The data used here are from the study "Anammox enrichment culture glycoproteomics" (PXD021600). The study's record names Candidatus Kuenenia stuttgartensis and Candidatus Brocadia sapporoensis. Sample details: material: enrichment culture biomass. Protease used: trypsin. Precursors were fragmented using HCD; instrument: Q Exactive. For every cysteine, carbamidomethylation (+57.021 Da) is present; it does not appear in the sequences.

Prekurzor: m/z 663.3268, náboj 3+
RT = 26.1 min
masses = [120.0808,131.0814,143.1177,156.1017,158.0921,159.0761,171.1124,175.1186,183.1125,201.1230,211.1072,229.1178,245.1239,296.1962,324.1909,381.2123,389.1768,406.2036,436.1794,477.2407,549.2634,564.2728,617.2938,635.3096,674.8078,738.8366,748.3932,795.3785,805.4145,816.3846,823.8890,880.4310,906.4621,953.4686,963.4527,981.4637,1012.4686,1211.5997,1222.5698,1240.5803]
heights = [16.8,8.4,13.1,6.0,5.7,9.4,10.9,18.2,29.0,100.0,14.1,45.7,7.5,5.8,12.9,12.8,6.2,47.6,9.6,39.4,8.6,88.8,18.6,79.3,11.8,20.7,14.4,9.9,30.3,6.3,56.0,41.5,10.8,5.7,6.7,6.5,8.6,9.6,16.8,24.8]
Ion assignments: 175.1186 y1 +R | 406.2036 y4 +GSS | 477.2407 y5 +A | 564.2728 y6 +S | 635.3096 y7 +A | 748.3932 y8 +L | 805.4145 y9 +G | 906.4621 y10 +T | 1211.5997 y13 +GFT | 674.8078 y14^2+ +D(na) | 738.8366 y15^2+ +Q | 795.3785 y16^2+ +L | 823.8890 y17^2+ +G | 880.4310 y18^2+ +I | 229.1178 b2 +EV | 981.4637 b9 | 1240.5803 b12 +TTG | 158.0921 y1-NH3 | 245.1239 y2-NH3 | 389.1768 y4-NH3 | 617.2938 y7-H2O | 211.1072 b2-H2O | 324.1909 b3-H2O | 381.2123 b4-H2O | 816.3846 b8-H2O | 963.4527 b9-H2O | 1222.5698 b12-H2O | 201.1230 a2 | 953.4686 a9 | 131.0814 internal TG-CO | 143.1177 internal IG-CO | 159.0761 internal TG | 171.1124 internal IG | 436.1794 internal GLQD(na) | 120.0808 Imm-F
Candidate sequences:
1) EVIGLQDGFTTGLASAGSSR, carrying a sodium ion in place of a proton (+21.982 Da) at an undetermined site, probability 90%
Source protein: S-layer protein (KsCSTR_09970, A0A6G7GLF5)